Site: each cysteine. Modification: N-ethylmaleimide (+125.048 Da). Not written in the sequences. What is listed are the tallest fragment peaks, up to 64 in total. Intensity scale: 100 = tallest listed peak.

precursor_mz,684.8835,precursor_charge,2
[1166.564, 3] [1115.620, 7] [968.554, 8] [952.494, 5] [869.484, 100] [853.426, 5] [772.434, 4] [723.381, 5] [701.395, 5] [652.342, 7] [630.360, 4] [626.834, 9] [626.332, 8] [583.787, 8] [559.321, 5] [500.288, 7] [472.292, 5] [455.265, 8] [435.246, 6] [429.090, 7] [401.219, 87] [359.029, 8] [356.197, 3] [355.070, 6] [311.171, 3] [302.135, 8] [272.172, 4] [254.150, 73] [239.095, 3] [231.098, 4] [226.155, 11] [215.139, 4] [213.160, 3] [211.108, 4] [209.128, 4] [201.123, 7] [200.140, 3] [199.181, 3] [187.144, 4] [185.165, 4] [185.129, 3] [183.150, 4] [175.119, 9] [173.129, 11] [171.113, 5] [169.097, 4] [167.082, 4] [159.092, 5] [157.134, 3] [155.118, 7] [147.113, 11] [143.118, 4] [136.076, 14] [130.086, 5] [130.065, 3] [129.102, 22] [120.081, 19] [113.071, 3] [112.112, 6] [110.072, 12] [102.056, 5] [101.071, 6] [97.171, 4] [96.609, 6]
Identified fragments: 112.11 a(1) | 120.08 immonium F | 129.10 y(1)-H2O | 130.09 y(1)-NH3 | 143.12 internal VA-CO | 147.11 y(1) | 169.10 internal PA | 171.11 internal VA | 200.14 y(2)-H2O | 201.12 y(2)-NH3 | 226.16 a(2) | 254.15 b(2) | 311.17 internal PAAA | 401.22 b(3) | 435.25 y(11)++ | 472.29 a(4) | 500.29 b(4) | 559.32 y(7) | 630.36 y(8) | 701.40 y(9) | 772.43 y(10) | 869.48 y(11) | 968.55 y(12) | 1115.62 y(13)
Interpretation: [Delta:H(2)C(2)]-INFVPAAAGGAGVAK [85%]
Calculated monoisotopic mass: 1367.7561 Da | Share of listed intensity explained: 64% | Taxon: Drosophila melanogaster | Neutral mass: 1367.752 Da

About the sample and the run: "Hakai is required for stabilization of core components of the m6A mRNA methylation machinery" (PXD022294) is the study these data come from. The origin of the sample is Drosophila melanogaster. Sample details: strain: S2R+; material: cells; genotype: control knockdown (lacZ dsRNA). Proteolytic enzyme: trypsin. Setup: Q Exactive Plus, HCD.